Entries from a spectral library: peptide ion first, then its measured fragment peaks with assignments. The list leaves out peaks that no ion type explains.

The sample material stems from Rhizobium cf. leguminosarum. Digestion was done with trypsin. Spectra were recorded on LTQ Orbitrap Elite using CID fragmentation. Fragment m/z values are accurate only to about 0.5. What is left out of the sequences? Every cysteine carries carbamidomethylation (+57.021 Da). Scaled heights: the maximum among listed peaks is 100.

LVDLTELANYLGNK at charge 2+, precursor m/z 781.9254
317.92 38 y3
327.94 23 b3
431.09 42 y4
594.14 51 y5
653.26 30 b6-H2O
671.20 33 b6
708.22 100 y6
766.27 21 b7-H2O
772.77 56 prec-H2O 2+
784.27 31 b7
837.35 28 b8-H2O
855.34 48 b8
892.36 94 y8
969.31 29 b9
1021.39 63 y9
1122.40 78 y10
1132.46 31 b10
1245.55 67 b11
1302.58 23 b12
1350.57 51 y12
Confidence: very strong

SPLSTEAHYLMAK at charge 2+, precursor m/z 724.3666
348.99 11 y3
462.16 23 y4
575.75 38 y10 2+
597.18 13 b6-H2O
615.12 16 b6
625.22 39 y5
626.21 12 y5 13C
632.28 57 y11 2+
680.85 31 y12 2+
715.29 53 prec-H2O 2+
762.34 39 y6
763.33 21 y6 13C
823.35 22 b8
833.37 61 y7
834.36 25 y7 13C
962.44 43 y8
963.44 22 y8 13C
986.36 54 b9
987.45 16 b9 13C
1045.45 21 y9-H2O
1063.53 67 y9
1064.52 25 y9 13C
1099.44 68 b10
1100.40 19 b10 13C
1150.53 100 y10
1151.48 40 y10 13C
1212.56 37 b11-H2O
1230.56 35 b11
1231.56 16 b11 13C
1263.64 20 y11
1301.66 27 b12
1302.59 14 b12 13C
Confidence: very strong

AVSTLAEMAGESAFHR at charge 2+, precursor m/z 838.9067
359.01 4 b4
454.15 5 b5-H2O
459.04 13 y3
530.10 12 y4
603.25 6 y11 2+
617.18 38 y5
618.12 11 y5 13C
654.24 5 b7-H2O
672.27 12 b7
710.32 15 y13 2+
728.35 7 y6-H2O
744.75 5 y14-H2O 2+
746.26 15 y6
753.82 29 y14 2+
785.22 12 b8-H2O or y7-H2O
803.28 100 y7 or b8
829.87 15 prec-H2O 2+
856.28 11 y8-H2O or b9-H2O
874.36 81 y8
875.34 30 y8 13C
1005.40 46 y9
1006.38 20 y9 13C
1042.45 5 b11-H2O
1060.37 10 b11
1116.42 6 y10-H2O
1129.38 4 b12-H2O
1134.46 43 y10
1135.44 20 y10 13C
1205.46 62 y11
1206.39 44 y11 13C
1318.54 8 y12
1319.57 6 y12 13C
1502.56 11 b15
1503.60 6 b15 13C
Confidence: very strong

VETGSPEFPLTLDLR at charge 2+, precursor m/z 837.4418
403.01 5 y3
455.98 8 b5-H2O
474.01 10 b5
516.15 5 y4
600.68 23 y10 2+
617.13 5 y5
682.18 5 b7-H2O
714.20 21 y13-H2O 2+
723.27 29 y13 2+
819.28 19 a8
827.35 46 y7
847.21 7 b8
916.37 3 a9
974.43 16 y8
975.28 4 y8 13C
1057.38 4 b10
1103.42 3 y9
1140.44 4 b11-H2O
1158.38 4 b11
1200.51 100 y10
1201.48 22 y10 13C
1253.55 4 b12-H2O
1271.43 3 b12
1287.48 8 y11
1344.57 5 y12
1368.49 7 b13-H2O
1445.62 5 y13
Confidence: very strong